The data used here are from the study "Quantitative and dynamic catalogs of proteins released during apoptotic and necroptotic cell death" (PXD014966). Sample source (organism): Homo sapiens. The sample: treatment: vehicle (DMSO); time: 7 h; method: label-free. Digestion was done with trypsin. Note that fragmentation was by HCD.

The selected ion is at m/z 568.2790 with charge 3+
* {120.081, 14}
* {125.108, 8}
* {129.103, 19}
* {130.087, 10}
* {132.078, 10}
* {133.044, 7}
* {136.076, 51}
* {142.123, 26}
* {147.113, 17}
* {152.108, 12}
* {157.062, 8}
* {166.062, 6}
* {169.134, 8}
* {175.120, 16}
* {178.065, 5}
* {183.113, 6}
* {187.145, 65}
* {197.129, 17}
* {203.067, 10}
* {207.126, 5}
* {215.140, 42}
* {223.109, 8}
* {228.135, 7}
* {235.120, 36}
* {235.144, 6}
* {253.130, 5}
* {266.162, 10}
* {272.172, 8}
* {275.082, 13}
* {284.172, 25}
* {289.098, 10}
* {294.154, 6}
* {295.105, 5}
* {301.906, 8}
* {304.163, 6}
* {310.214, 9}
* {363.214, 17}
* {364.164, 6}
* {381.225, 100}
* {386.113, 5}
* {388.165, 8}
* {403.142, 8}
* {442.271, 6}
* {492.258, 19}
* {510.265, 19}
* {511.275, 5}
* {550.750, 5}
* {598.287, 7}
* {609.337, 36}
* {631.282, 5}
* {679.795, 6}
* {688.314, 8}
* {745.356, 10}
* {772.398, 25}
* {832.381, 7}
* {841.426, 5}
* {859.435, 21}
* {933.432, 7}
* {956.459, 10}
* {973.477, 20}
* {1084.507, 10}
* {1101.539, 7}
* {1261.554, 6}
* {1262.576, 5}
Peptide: LTLNC[Carbamidomethyl]QNSYVEPHK, 99%
Mods: carbamidomethylation on C5
Chemical formula: C73H115N21O24S
Monoisotopic mass: 1701.8145 Da
Mass error: +0.4 ppm
Intensity explained: 75%
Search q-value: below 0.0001
Protein: Maspardin (SPG21, Q9NZD8)
Taxon: Homo sapiens
Stretches of unproven order: L1-T2
Annotated peaks:
* {120.081, 14} (unassigned)
* {125.108, 8} (unassigned)
* {129.103, 19} (y1-H2O)
* {130.087, 10} (y1-NH3)
* {132.078, 10} (unassigned)
* {133.044, 7} (immonium C(cam))
* {136.076, 51} (immonium Y)
* {142.123, 26} (unassigned)
* {147.113, 17} (y1)
* {152.108, 12} (unassigned)
* {157.062, 8} (unassigned)
* {166.062, 6} (unassigned)
* {169.134, 8} (unassigned)
* {175.120, 16} (unassigned)
* {178.065, 5} (unassigned)
* {183.113, 6} (unassigned)
* {187.145, 65} (a2)
* {197.129, 17} (b2-H2O)
* {203.067, 10} (unassigned)
* {207.126, 5} (internal PH-CO)
* {215.140, 42} (b2)
* {223.109, 8} (unassigned)
* {228.135, 7} (internal LN)
* {235.120, 36} (internal PH)
* {235.144, 6} (unassigned)
* {253.130, 5} (unassigned)
* {266.162, 10} (y2-H2O)
* {272.172, 8} (unassigned)
* {275.082, 13} (internal NC[Carbamidomethyl])
* {284.172, 25} (y2)
* {289.098, 10} (internal C[Carbamidomethyl]Q)
* {294.154, 6} (unassigned)
* {295.105, 5} (unassigned)
* {301.906, 8} (unassigned)
* {304.163, 6} (unassigned)
* {310.214, 9} (b3-H2O)
* {363.214, 17} (y3-H2O)
* {364.164, 6} (internal EPH)
* {381.225, 100} (y3)
* {386.113, 5} (unassigned)
* {388.165, 8} (internal LNC[Carbamidomethyl])
* {403.142, 8} (internal NC[Carbamidomethyl]Q)
* {442.271, 6} (b4)
* {492.258, 19} (y4-H2O)
* {510.265, 19} (y4)
* {511.275, 5} (unassigned)
* {550.750, 5} (unassigned)
* {598.287, 7} (unassigned)
* {609.337, 36} (y5)
* {631.282, 5} (y10++)
* {679.795, 6} (y11-NH3++)
* {688.314, 8} (y11++)
* {745.356, 10} (unassigned)
* {772.398, 25} (y6)
* {832.381, 7} (unassigned)
* {841.426, 5} (y7-H2O)
* {859.435, 21} (y7)
* {933.432, 7} (unassigned)
* {956.459, 10} (y8-NH3)
* {973.477, 20} (y8)
* {1084.507, 10} (y9-NH3)
* {1101.539, 7} (y9)
* {1261.554, 6} (y10)
* {1262.576, 5} (unassigned)